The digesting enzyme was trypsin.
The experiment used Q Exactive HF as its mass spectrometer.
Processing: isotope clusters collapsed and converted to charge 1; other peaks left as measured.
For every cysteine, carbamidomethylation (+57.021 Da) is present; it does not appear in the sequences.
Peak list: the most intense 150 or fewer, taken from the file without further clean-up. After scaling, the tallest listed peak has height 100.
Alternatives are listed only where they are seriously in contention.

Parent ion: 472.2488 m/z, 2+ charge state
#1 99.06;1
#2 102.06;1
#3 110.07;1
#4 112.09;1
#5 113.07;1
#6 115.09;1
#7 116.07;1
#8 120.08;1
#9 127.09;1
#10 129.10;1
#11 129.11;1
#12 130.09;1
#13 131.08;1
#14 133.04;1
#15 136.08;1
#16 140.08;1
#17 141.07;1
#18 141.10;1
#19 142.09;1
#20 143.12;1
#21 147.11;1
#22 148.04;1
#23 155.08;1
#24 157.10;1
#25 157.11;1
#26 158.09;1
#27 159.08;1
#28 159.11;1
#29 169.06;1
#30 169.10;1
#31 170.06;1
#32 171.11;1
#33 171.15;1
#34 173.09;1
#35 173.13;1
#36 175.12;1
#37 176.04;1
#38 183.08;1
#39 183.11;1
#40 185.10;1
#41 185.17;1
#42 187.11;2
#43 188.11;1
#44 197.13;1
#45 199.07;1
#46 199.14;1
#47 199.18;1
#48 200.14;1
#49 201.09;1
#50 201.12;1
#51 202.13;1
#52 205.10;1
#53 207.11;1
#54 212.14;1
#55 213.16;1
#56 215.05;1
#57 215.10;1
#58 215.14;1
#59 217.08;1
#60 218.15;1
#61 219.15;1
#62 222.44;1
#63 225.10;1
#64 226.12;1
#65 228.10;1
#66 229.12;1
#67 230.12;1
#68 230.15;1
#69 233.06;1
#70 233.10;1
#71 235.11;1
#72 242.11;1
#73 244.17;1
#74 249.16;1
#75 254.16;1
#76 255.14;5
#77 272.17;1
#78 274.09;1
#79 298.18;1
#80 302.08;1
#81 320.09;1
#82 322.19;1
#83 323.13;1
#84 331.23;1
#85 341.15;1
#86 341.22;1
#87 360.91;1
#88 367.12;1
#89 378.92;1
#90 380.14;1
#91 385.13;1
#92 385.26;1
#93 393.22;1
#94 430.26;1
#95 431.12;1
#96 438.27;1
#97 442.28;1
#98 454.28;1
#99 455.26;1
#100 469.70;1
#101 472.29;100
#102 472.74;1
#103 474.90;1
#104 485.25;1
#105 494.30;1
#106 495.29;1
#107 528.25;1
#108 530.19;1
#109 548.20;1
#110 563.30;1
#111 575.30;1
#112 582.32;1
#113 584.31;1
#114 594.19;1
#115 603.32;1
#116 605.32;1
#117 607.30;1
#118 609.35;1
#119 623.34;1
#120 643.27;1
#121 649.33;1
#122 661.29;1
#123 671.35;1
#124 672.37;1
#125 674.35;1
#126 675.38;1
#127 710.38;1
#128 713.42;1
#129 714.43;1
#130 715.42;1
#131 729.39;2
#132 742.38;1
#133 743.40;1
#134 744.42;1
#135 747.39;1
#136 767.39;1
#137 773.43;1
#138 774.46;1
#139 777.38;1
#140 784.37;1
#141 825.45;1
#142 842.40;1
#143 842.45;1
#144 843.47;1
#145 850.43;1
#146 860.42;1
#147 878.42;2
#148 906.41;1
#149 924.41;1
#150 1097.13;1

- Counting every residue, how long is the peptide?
  Its length is 9 residues.

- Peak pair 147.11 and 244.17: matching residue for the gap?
  The residue mass of proline (P) is 97.05, which matches the gap of 97.06.

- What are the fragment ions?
  - immonium F, 120.08
- y_1-H2O, 129.10
- y_1-NH3, 130.09
- y_1, 147.11
- a_2, 187.11
- a_2+i, 188.11
- b_2, 215.10
- y_2, 244.17
- y_3, 341.22
- y_4, 438.27
- y_5, 495.29
- y_6, 582.32
- y_7, 729.39

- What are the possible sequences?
  DVFSGPPPK [secure]

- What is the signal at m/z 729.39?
  At m/z 729.39: y_7, corresponding to the last 7 residues (FSGPPPK), charge 1+.

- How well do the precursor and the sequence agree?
  The m/z should be 472.2478 in theory, so the error is +2.1 ppm.

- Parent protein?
  Auxilin-related protein 2 (At4g12770, Q0WQ57), residues 71 to 79; it is shared, with other genes numbering 3.

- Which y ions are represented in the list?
  y1, y2, y3, y4, y5, y6 and y7.